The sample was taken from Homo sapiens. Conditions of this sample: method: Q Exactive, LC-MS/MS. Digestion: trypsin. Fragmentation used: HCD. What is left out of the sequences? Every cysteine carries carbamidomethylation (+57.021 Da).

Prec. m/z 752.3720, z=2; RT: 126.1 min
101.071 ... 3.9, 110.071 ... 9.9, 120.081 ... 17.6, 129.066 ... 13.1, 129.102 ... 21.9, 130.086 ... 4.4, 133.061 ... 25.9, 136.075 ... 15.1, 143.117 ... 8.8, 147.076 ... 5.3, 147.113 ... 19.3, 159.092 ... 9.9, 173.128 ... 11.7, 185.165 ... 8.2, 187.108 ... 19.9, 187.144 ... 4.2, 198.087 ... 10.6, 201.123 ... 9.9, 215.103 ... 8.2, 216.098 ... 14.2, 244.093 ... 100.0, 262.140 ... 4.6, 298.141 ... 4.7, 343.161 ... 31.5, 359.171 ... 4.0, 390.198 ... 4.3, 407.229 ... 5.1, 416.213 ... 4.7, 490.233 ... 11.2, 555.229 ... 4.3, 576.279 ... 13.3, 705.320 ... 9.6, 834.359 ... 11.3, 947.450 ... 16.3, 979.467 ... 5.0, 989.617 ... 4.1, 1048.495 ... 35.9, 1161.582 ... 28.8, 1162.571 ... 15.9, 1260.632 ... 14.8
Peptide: N(deam)QVLTLEEWQDK
Confidence: likely, 65%
Also possible: NQ(deam)VLTLEEWQDK - unlikely, 35%
Species: Homo sapiens
Neutral mass: 1502.729 Da
Peak assignments, assuming the first: Imm-Q 101.071, y1-H2O 129.102, y1-NH3 130.086, y1 147.113, Imm-W 159.092, a2 216.098, b2 244.093, y2 262.140, b3 343.161, y3 390.198, y4 576.279, y5 705.320, y6 834.359, y7 947.450, y8 1048.495, y9 1161.582